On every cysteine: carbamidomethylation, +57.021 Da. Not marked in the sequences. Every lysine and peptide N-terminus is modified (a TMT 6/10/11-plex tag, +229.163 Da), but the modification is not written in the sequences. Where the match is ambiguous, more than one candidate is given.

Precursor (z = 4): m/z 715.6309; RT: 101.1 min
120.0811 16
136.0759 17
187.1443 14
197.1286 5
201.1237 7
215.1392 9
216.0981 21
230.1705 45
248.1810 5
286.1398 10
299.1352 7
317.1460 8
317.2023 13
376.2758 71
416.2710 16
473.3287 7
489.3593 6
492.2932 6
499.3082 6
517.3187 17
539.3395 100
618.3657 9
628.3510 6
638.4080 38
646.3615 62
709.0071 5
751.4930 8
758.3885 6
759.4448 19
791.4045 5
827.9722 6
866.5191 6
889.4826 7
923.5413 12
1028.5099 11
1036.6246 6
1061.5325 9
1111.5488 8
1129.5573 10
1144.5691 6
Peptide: SVTELNGDTITNTM(ox)TLGDIVYK - 99%
Formula: C118[13C]8H209N27[15N]2O43S; Precursor mass error: -1.5 ppm; Protein: Fatty acid-binding protein, liver (Fabp1, P12710); Protein positions: 100-121; Order taken from the database: N6-T15
Peaks accounted for: 136.0759 Y immonium, 187.1443 internal-TI-28, 197.1286 internal-TI-18, 201.1237 internal-VT, 215.1392 internal-TI, 216.0981 internal-TN, 230.1705 intact tag, 286.1398 internal-LGD, 299.1352 internal-TNT-18, 317.1460 internal-TNT, 317.2023 b1, 376.2758 y1, 416.2710 b2, 499.3082 b3-18, 517.3187 b3, 539.3395 y2, 618.3657 a4, 628.3510 b4-18, 638.4080 y3, 646.3615 b4, 751.4930 y4, 759.4448 b5, 866.5191 y5, 923.5413 y6, 1028.5099 b8-17, 1036.6246 y7, 1129.5573 b9-17

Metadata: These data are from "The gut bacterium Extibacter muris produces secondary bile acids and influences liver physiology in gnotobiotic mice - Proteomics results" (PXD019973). The sample derives from Mus musculus. Conditions of this sample: material: liver. The digest was prepared with trypsin. For these measurements the instrument was Q Exactive HF.